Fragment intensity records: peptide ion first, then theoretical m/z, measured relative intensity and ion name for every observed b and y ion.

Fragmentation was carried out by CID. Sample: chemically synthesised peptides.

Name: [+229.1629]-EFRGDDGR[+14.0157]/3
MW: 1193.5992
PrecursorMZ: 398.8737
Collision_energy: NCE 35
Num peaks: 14
189.135 4 y1
246.156 66 y2
331.695 21 b3++
345.170 2 y6++
359.213 45 b1
360.206 11 b4++
361.183 23 y3
417.719 35 b5++
418.704 60 y7++
475.232 100 b6++
476.210 47 y4
503.743 9 b7++
506.281 7 b2
533.231 14 y5

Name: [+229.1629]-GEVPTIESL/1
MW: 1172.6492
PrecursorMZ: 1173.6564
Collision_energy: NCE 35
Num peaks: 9
416.234 49 b2
515.303 94 b3
612.355 5 b4
659.361 15 y6
713.403 35 b5
758.429 4 y7
826.487 58 b6
955.530 100 b7
1042.562 41 b8

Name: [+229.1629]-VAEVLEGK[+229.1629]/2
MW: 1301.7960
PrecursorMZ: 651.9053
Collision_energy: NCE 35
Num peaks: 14
329.239 44 b1
376.276 11 y1
400.276 29 b2
433.297 100 y2
529.318 90 b3
562.340 52 y3
628.387 66 b4
675.424 68 y4
741.471 49 b5
774.492 59 y5
870.513 75 b6
903.535 35 y6
927.535 10 b7
974.572 94 y7

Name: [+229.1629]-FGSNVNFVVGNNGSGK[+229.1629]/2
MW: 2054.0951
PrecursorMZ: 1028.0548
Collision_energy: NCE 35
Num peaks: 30
376.276 5 y1
377.239 8 b1
433.297 8 y2
434.260 6 b2
520.329 5 y3
521.292 6 b3
577.351 14 y4
635.335 30 b4
691.394 15 y5
734.403 24 b5
805.437 11 y6
848.446 37 b6
862.458 100 y7
961.526 69 y8
995.515 47 b7
1060.595 30 y9
1094.583 65 b8
1193.652 59 b9
1207.663 19 y10
1250.673 8 b10
1321.706 31 y11
1364.716 12 b11
1420.775 7 y12
1478.759 7 b12
1534.818 5 y13
1535.780 5 b13
1621.850 3 y14
1622.812 5 b14
1678.871 9 y15
1679.834 7 b15

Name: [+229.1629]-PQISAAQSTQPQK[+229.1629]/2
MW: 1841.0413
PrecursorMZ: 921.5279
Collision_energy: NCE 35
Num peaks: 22
376.276 20 y1
455.282 23 b2
504.334 4 y2
568.366 22 b3
601.387 100 y3
637.849 1 y10++
655.398 20 b4
726.435 23 b5
729.446 7 y4
797.472 24 b6
830.493 11 y5
925.530 12 b7
1012.562 12 b8
1045.584 12 y7
1113.610 9 b9
1116.621 20 y8
1187.658 12 y9
1241.669 49 b10
1274.690 31 y10
1387.774 7 y11
1466.780 8 b12
1515.833 1 y12

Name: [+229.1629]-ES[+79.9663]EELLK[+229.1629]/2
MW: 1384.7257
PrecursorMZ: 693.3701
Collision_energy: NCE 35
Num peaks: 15
359.213 29 b1
366.247 2 y4++
376.276 100 y1
430.768 32 y5++
489.360 43 y2
514.267 3 y6++
526.211 16 b2
602.444 53 y3
655.254 36 b3
731.486 34 y4
784.296 28 b4
860.529 58 y5
897.380 28 b5
1010.464 44 b6
1027.527 13 y6

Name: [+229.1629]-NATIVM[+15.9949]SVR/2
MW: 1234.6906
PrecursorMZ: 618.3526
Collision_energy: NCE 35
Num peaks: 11
344.213 57 b1
361.219 14 y3
415.250 43 b2
516.298 43 b3
629.382 86 b4
728.450 100 b5
821.455 29 y7
875.486 29 b6
892.492 29 y8
962.518 14 b7
1061.586 14 b8

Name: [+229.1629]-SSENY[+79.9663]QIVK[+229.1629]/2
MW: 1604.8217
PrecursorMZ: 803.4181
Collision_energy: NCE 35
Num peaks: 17
317.202 17 b1
358.747 4 y4++
376.276 100 y1
404.234 14 b2
475.344 42 y2
533.277 26 b3
588.428 20 y3
647.320 15 b4
716.487 21 y4
890.349 14 b5
959.516 10 y5
1018.408 16 b6
1073.559 31 y6
1131.492 35 b7
1202.602 6 y7
1230.561 81 b8
1289.634 19 y8

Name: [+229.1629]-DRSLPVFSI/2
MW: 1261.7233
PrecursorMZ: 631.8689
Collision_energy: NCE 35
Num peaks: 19
219.134 8 y2
345.197 10 b1
351.211 2 b4++
366.202 5 y3
399.737 14 b5++
449.271 44 b6++
459.774 5 y8++
501.298 5 b2
522.806 82 b7++
562.324 17 y5
566.322 100 b8++
588.330 5 b3
675.408 4 y6
701.414 24 b4
798.467 2 b5
897.536 40 b6
918.541 15 y8
1044.604 30 b7
1131.636 5 b8

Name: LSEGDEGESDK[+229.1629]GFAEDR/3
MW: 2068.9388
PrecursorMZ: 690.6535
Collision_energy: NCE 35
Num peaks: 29
201.123 4 b2
245.616 2 y4++
290.146 7 y2
330.166 4 b3
387.187 4 b4
419.188 9 y3
490.226 30 y4
502.214 15 b5
526.290 22 y7++
583.804 28 y8++
627.320 93 y9++
631.257 15 b6
637.294 26 y5
694.315 4 y6
717.333 13 b12++
720.352 61 y11++
784.873 37 y12++
790.867 20 b13++
817.321 11 b8
826.386 11 b14++
842.387 35 y13++
870.897 67 y14++
890.907 7 b15++
904.353 6 b9
935.419 100 y15++
948.421 35 b16++
978.935 67 y16++
1019.380 6 b10
1051.573 4 y7